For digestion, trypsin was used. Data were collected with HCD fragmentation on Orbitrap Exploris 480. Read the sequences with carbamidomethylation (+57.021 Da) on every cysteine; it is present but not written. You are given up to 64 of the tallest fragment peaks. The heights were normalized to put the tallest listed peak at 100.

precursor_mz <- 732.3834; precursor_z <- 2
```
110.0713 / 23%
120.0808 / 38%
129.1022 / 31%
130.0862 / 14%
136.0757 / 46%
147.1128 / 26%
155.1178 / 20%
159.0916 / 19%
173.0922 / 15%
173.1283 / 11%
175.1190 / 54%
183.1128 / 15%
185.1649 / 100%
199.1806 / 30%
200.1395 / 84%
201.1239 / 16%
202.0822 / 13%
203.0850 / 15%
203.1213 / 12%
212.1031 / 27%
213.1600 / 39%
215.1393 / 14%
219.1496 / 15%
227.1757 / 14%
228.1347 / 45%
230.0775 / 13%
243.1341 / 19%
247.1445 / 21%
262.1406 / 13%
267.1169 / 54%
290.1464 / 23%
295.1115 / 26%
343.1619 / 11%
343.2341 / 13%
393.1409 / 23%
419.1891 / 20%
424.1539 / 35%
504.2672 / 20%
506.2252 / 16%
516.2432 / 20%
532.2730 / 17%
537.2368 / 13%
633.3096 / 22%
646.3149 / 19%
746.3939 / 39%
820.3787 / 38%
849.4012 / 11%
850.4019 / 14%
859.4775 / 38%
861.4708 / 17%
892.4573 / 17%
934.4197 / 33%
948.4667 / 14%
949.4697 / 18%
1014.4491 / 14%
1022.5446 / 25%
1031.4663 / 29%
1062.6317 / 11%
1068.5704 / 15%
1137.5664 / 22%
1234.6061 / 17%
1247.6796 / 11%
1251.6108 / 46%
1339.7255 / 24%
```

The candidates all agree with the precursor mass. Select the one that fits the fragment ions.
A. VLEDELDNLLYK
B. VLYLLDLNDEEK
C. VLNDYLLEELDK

Best fit: C
The b and y ion matches total 4 for A, 3 for B and 10 for C.

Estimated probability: 0.99
Annotation:
129.1022 → y1-H2O+
130.0862 → y1-NH3+
136.0757 → imm. Y
147.1128 → y1+
185.1649 → a2+
213.1600 → b2+
262.1406 → y2+
343.1619 → LND internal
393.1409 → NDY internal
504.2672 → y4+
506.2252 → LNDY internal
633.3096 → y5+
746.3939 → y6+
859.4775 → y7+
1022.5446 → y8+
1137.5664 → y9+
1251.6108 → y10+
Probable second peptide in the scan: MYELLAEHKPMIVLDIPNSSNLEDR (4+, m/z 732.62): y1+ 175.1190, y2+ 290.1464, b2+ 295.1115, y3+ 419.1891, b3+ 424.1539, y4+ 532.2730, b4+ 537.2368, y5+ 646.3149, y7+ 820.3787, b7+ 850.4019, y8+ 934.4197